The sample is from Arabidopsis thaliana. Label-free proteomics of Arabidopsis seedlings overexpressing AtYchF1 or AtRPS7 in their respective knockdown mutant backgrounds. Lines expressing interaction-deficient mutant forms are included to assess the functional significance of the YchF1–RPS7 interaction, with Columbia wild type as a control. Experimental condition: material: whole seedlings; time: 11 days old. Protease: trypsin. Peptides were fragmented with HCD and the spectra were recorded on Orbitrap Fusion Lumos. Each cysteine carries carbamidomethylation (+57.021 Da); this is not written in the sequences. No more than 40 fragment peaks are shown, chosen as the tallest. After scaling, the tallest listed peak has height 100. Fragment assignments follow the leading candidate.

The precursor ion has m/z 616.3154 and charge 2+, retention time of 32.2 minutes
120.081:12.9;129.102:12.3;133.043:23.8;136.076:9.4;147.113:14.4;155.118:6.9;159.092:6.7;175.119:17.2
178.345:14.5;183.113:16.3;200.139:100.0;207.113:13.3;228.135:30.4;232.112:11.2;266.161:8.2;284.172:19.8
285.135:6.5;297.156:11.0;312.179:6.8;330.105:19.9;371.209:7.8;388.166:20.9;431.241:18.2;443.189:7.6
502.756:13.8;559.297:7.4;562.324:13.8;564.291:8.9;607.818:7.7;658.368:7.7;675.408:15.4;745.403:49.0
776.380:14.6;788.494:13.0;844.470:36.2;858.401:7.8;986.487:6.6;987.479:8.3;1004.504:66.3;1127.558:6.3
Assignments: [(147.11, "y1 +K"), (284.17, "y2 +H"), (431.24, "y3 +F"), (658.37, "y5 +NI"), (745.40, "y6 +S"), (844.47, "y7 +V"), (1004.50, "y8 +C"), (502.76, "y8++"), (559.30, "y9++ +L"), (228.14, "b2 +NL"), (388.17, "b3 +C"), (129.10, "y1-H2O"), (266.16, "y2-H2O"), (986.49, "y8-H2O"), (987.48, "y8-NH3"), (200.14, "a2"), (285.14, "internal FH"), (120.08, "imm. F"), (133.04, "imm. C(cam)")]
Candidate peptides:
1. NLCVSNIFHK (99%)
PTMs: only the fixed ones | Calculated mass: 1230.6179 Da | Error: -1.4 ppm | Bond coverage: 8 of 9 | Neutral mass: 1230.616 Da | Residues the ladder does not order: N6-I7